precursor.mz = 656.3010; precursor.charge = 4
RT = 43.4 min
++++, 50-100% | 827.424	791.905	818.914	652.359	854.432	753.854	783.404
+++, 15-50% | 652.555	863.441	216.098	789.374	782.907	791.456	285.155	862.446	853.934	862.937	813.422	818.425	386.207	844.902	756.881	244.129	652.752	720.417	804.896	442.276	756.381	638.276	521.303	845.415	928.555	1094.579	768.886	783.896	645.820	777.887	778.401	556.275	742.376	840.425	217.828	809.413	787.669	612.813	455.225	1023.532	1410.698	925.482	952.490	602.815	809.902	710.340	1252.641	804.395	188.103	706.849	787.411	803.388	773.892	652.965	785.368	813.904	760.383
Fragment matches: 925.482 y(8) | 645.820 y(11)(2+) | 710.340 y(12)(2+) | 753.854 y(13)(2+) | 789.374 y(14)(2+)
First choice: GLTESQDADQASESMFTSERAPHK, probability 0.60; something else, probability 0.40
Measured neutral mass: 2621.175 Da

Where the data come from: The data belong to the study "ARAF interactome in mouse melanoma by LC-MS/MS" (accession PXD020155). Derived from Mus musculus. Conditions of this sample: strain: NRAS-mutated mouse melanoma cells; material: cultured melanoma cells; medium: HAM F-12 with 10% fetal bovine serum; extract: anti-ARAF immunoprecipitation, on-bead tryptic digest. The proteins were cleaved with trypsin. Fragmentation by HCD; spectra measured on Q Exactive HF-X.